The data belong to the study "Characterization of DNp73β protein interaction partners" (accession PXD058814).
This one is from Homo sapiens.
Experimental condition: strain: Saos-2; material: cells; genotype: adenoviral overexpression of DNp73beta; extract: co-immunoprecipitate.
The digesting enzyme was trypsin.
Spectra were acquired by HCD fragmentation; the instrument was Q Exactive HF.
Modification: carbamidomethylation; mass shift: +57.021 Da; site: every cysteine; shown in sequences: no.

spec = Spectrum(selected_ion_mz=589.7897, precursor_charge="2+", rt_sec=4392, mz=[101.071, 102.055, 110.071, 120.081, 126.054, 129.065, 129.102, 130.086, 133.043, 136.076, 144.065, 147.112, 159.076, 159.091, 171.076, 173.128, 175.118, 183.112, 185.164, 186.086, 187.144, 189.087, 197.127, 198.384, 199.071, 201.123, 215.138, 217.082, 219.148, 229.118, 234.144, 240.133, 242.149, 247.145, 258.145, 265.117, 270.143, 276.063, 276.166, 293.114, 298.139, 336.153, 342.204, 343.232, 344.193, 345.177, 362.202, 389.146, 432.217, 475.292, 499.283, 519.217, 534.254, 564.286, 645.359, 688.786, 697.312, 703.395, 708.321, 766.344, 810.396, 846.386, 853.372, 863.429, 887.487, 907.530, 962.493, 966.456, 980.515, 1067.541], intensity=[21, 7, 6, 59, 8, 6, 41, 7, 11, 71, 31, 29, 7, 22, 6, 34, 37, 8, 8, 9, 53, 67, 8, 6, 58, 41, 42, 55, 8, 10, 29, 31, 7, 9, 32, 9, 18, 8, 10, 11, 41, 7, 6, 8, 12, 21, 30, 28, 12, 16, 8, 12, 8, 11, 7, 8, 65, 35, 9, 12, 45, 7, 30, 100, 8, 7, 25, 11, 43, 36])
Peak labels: y1 = 147.11, y2 = 234.14, y3 = 362.20, y4 = 475.29, y6 = 703.40, y7 = 863.43, y7++ = 432.22, y8 = 962.49, b2 = 217.08, y1-H2O = 129.10, y1-NH3 = 130.09, y3-H2O = 344.19, y3-NH3 = 345.18, b2-H2O = 199.07, b3-H2O = 298.14, a2 = 189.09, int DLI = 342.20, int CDL = 389.15, imm. Q = 101.07, imm. C(cam) = 133.04
Hits: {"DTVCDLIQSK": "99%"}
Modifications: only the fixed ones; Theoretical neutral mass: 1177.5649 Da; Mass error: -0.0 ppm; Matched intensity: 40%; Bonds covered: 7 of 9; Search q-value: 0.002; Source protein: Progranulin (GRN, P28799); Location: 250-259; Termini: one end was not made by the enzyme; Order not fixed by the main ion series: D1-T2, D5-L6